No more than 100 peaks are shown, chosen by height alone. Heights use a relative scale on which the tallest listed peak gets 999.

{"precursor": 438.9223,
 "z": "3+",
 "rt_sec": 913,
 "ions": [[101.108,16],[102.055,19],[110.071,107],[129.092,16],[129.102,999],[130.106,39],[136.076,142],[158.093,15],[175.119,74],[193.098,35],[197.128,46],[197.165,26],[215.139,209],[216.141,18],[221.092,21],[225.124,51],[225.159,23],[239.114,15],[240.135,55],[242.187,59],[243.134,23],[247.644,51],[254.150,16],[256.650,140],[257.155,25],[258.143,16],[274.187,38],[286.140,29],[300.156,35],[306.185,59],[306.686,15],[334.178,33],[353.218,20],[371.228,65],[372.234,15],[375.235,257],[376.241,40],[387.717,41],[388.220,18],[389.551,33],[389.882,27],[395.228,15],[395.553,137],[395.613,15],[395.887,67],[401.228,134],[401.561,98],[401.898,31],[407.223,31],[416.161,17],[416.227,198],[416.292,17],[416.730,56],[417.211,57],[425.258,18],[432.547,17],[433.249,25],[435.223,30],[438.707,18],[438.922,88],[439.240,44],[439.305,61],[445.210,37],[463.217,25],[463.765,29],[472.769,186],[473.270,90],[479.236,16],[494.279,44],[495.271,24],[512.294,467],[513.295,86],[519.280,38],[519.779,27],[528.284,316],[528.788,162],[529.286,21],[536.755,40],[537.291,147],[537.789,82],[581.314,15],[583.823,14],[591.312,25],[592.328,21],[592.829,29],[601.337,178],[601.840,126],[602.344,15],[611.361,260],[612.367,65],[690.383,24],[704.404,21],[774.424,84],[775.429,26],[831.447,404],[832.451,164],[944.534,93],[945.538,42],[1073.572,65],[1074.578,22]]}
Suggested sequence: LKELGYVHTVR - 0.99
Elemental formula: C60H99N17O16 | Calculated monoisotopic mass: 1313.7456 Da | Precursor mass error: -0.4 ppm | Protein: DNA-directed RNA polymerase subunit beta' (rpoC, B2UQY1) | Species: Akkermansia muciniphila | Residues the ladder does not order: none
Ion assignments: 101.108 Imm-K, 102.055 Imm-E, 110.071 Imm-H, 136.076 Imm-Y, 158.093 y1-NH3, 175.119 y1, 193.098 internal GY-CO, 215.139 internal EL-CO, 216.141 internal EL-CO M+1, 221.092 internal GY, 225.124 internal EL-H2O, 225.159 b2-NH3, 239.114 internal HT, 240.135 internal KE-H2O, 242.187 b2, 243.134 internal EL, 247.644 y4-H2O^2, 256.650 y4^2, 257.155 y4^2 M+1, 258.143 internal KE, 274.187 y2, 300.156 internal ELG, 306.185 y5^2, 306.686 y5^2 M+1, 334.178 internal LGY, 353.218 b3-H2O, 371.228 b3, 372.234 b3 M+1, 375.235 y3, 376.241 y3 M+1, 387.717 y6^2, 388.220 y6^2 M+1, 401.228 y10^3, 401.561 y10^3 M+1, 401.898 y10^3 M+2, 407.223 y7-H2O^2, 416.227 y7^2, 416.730 y7^2 M+1, 433.249 p-NH3^3, 438.922 p^3, 463.217 internal ELGY, 463.765 y8-H2O^2, 472.769 y8^2, 473.270 y8^2 M+1, 494.279 y4-H2O, 495.271 y4-NH3, 512.294 y4, 513.295 y4 M+1, 528.284 y9-H2O^2, 528.788 y9-H2O^2 M+1, 529.286 y9-H2O^2 M+2, 537.291 y9^2, 537.789 y9^2 M+1, 592.328 y10-H2O^2, 592.829 y10-NH3^2, 601.337 y10^2, 601.840 y10^2 M+1, 602.344 y10^2 M+2, 611.361 y5, 612.367 y5 M+1, 704.404 b6, 774.424 y6, 775.429 y6 M+1, 831.447 y7, 832.451 y7 M+1, 944.534 y8, 945.538 y8 M+1, 1073.572 y9, 1074.578 y9 M+1

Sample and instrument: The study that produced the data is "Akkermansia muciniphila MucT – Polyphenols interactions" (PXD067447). The sample was taken from Akkermansia muciniphila ATCC BAA-835. The sample: strain: MucT (ATCC BAA-835); material: cells; medium: basal medium; treatment: vehicle control; time: 21 h. The digesting enzyme was trypsin. Tandem mass spectra were obtained on Orbitrap Exploris 480 by means of HCD fragmentation.